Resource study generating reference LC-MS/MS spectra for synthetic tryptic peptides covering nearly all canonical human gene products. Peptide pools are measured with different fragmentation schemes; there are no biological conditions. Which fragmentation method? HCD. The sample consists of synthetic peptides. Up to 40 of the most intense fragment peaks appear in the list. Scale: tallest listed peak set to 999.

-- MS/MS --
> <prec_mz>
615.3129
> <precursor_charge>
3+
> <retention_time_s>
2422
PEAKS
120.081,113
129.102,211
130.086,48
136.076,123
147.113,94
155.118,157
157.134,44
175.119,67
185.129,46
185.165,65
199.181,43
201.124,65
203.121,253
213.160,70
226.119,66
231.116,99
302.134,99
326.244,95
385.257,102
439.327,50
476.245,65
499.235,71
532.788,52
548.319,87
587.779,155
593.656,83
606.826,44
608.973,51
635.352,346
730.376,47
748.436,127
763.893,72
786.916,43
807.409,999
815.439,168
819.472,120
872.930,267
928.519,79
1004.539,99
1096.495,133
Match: VMSC[Carbamidomethyl]DRYLAISYPLR
P(correct): 0.99
Runners-up: nothing close
PTMs: carbamidomethylation on C4; Calculated mass: 1842.9121 Da; Precursor error: +2.6 ppm; Intensity explained: 59%; Bonds covered: 9 of 14; Observed mass: 1842.917 Da
Peak annotations:
- y1, 175.119
- y3, 385.257
- y4, 548.319
- y5, 635.352
- y6, 748.436
- y7, 819.472
- y12(2+), 763.893
- y13(2+), 807.409
- y14(2+), 872.930
- b2, 231.116
- b9, 1096.495
- a2, 203.121
- internal LA-CO, 157.134
- internal LA, 185.129
- internal IS, 201.124
- imm(Y), 136.076